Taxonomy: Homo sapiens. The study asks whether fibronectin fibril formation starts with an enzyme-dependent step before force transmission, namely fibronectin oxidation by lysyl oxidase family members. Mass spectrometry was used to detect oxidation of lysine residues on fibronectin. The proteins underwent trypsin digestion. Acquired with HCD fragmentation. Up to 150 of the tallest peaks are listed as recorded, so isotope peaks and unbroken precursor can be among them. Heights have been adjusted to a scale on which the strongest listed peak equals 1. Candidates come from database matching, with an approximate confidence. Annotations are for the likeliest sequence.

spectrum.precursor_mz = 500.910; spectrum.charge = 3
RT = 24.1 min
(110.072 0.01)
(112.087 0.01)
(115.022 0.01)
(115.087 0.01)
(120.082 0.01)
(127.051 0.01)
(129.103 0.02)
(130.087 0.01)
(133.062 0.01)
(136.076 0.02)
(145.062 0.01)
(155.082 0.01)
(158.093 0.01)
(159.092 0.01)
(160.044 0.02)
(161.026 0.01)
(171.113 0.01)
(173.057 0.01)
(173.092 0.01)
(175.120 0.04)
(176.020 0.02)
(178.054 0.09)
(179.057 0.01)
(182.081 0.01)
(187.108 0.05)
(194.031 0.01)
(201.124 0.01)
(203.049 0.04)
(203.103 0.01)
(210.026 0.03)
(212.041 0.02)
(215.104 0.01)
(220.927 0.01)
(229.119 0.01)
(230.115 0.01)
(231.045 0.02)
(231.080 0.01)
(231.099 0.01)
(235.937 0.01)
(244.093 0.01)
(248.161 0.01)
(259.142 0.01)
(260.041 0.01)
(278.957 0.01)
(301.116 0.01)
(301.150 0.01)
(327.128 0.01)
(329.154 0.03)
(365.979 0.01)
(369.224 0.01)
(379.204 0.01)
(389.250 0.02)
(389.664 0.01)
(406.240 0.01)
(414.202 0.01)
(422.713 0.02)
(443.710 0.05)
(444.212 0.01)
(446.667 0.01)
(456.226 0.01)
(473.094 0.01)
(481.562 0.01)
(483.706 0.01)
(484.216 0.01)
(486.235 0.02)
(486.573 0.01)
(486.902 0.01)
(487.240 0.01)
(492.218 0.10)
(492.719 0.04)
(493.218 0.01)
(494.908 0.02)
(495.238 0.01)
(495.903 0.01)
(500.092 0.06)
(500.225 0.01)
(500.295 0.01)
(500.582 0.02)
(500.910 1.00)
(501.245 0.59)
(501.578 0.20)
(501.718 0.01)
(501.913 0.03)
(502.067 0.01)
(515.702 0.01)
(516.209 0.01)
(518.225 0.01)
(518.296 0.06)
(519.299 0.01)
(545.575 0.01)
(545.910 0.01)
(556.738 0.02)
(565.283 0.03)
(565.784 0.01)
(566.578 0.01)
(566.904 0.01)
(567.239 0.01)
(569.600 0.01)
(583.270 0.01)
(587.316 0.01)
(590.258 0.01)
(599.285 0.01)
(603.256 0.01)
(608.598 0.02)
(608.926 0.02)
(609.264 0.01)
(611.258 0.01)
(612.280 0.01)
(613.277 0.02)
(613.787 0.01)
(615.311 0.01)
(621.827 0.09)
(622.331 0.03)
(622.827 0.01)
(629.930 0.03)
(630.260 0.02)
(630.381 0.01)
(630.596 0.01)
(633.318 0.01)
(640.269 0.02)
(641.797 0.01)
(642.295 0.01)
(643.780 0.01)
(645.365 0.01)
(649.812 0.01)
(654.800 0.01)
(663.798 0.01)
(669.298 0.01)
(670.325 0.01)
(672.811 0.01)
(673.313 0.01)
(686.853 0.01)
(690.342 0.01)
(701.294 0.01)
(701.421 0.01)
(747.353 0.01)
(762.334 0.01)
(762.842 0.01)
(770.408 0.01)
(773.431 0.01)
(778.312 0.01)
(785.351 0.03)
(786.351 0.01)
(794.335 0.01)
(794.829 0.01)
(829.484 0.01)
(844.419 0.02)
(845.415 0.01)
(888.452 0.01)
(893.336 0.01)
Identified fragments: -
Suggested sequence: unknown
Precursor neutral mass: 1499.708 Da